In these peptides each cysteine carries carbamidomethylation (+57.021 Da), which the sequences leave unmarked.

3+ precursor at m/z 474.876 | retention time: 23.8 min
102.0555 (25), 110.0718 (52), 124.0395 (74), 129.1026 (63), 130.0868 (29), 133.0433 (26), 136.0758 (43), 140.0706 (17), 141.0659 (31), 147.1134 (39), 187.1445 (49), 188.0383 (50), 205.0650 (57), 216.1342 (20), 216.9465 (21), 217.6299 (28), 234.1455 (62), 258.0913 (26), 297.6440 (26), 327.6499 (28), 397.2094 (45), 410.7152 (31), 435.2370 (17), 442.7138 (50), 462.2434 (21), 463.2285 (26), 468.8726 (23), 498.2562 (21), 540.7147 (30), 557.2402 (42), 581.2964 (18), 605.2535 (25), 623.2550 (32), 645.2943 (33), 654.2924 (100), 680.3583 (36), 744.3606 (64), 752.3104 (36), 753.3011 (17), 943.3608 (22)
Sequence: QTIHCEPCYSK
Posterior probability: 99%
Other candidates: n/a
PTMs: only the fixed ones | Molecular formula: C59H91N17O20S2 | Calculated mass: 1421.6068 Da | Explained intensity: 52% | Backbone bonds with an ion: 7 of 10 | Measured neutral mass: 1421.606 Da
Ion assignments:
immonium E	102.06
immonium H	110.07
y1-H2O	129.10
y1-NH3	130.09
immonium C(cam)	133.04
immonium Y	136.08
y1	147.11
y2-H2O	216.13
y2	234.15
internal-PC	258.09
y5 2+	327.65
y3	397.21
b4-H2O	462.24
b4-NH3	463.23
parent-H2O 3+	468.87
y8 2+	540.71
y4	557.24
y5	654.29
b6-NH3	752.31
y7	943.36

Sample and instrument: Protease for the digest: trypsin. Data were collected on Q Exactive HF.